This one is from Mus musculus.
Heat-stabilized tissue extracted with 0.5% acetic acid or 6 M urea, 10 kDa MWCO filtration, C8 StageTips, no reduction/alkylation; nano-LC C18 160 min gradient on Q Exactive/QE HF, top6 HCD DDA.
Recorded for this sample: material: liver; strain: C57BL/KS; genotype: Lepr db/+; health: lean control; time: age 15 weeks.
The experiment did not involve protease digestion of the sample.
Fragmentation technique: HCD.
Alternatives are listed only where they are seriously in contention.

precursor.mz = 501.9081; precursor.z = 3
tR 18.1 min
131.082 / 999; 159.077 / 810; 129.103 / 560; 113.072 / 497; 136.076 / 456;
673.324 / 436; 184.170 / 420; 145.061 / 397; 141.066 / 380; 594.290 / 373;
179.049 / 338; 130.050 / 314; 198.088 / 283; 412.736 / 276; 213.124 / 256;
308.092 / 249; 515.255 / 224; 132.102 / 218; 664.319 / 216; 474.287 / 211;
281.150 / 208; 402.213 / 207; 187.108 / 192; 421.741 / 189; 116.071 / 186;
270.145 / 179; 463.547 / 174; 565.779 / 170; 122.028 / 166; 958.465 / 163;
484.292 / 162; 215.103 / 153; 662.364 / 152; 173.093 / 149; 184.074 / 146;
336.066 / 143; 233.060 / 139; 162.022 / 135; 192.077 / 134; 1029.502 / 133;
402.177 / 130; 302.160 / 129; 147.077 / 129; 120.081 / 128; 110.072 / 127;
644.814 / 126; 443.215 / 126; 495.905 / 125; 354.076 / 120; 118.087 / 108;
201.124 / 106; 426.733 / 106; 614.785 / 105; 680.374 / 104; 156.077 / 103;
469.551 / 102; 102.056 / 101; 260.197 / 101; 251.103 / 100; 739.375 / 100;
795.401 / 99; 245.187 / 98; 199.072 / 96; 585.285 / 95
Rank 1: GTGTGTAYDRKDYV (prob. 99%)
Modified residues: none
Formula: C64H98N18O24
Precursor error: +1.6 ppm
Matched intensity: 42%
Cleavages seen: 10 of 13
Protein's organism: Mus musculus
Ions assigned:
131.08 a2
159.08 b2
136.08 immonium Y
673.32 y12(2+)
141.07 b2-18
594.29 y10(2+)
198.09 b3-18
515.26 y8(2+)
664.32 y12-18(2+)
281.15 y2
565.78 y9(2+)
958.47 y7
662.36 y5-18
173.09 int(TA)
1029.50 y8
644.81 y11(2+)
495.91 precursor-18(3+)
118.09 y1
680.37 y5
795.40 y6
585.29 y10-18(2+)